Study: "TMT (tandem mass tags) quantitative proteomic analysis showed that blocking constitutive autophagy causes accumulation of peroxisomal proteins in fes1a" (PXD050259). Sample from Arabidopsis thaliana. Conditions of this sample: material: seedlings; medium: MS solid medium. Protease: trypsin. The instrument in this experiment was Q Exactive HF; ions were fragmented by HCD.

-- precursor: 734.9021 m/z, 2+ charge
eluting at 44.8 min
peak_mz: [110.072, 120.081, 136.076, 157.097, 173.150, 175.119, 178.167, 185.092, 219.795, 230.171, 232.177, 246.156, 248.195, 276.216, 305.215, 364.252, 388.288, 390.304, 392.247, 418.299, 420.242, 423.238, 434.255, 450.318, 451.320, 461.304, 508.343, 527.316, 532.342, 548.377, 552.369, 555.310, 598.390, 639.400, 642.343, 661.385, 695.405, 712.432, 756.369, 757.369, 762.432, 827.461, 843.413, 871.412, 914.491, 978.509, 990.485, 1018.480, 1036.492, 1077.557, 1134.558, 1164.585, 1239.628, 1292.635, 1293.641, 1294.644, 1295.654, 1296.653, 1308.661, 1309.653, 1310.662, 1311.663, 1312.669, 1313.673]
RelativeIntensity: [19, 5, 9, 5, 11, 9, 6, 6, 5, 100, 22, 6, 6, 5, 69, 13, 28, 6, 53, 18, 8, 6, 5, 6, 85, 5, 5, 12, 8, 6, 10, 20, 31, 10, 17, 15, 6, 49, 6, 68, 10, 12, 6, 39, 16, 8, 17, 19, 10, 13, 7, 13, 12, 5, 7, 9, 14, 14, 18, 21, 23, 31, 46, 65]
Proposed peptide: [TMTpro]-SYSDNFK[TMTpro]
Probability correct: 0.99
Modified residues: a TMTpro tag on the N-terminus and a TMTpro tag on K7
Intensity explained: 46%
Measured neutral mass: 1467.790 Da
Order not shown by the fragments: none
Ion assignments:
- y1, 451.320
- intact tag, 305.215
- b4, 757.369
- b1, 392.247
- y3, 712.432
- b5, 871.412
- y2, 598.390
- b2, 555.310
- b6, 1018.480
- b3, 642.343
- a6, 990.485
- y5, 914.491
- a1, 364.252
- y6, 1077.557
- y4, 827.461
- a2, 527.316
- imm Y, 136.076
- a5, 843.413
- y3-NH3, 695.405
- imm F, 120.081